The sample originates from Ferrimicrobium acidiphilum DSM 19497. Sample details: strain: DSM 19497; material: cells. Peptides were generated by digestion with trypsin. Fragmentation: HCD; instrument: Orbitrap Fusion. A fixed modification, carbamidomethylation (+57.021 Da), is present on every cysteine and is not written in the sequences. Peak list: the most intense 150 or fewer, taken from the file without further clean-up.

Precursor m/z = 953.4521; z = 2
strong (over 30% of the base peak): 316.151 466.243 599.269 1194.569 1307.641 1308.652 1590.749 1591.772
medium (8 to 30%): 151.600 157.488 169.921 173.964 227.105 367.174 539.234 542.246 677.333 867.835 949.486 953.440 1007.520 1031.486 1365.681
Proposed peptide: THGAVPNPEQYIGPEPEA (very likely)
Modified residues: none; Cleavages seen: 8 of 17; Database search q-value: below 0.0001; Taxon: Ferrimicrobium acidiphilum; Measured neutral mass: 1904.890 Da; Cleavage: one end was not made by the enzyme
Peaks accounted for:
316.151,y3
542.246,y5
599.269,y6
367.174,b4
466.243,b5
677.333,b7
1031.486,b10
1194.569,b11
1307.641,b12
1590.749,b15
227.105,int(PE)
1308.652,b12 iso1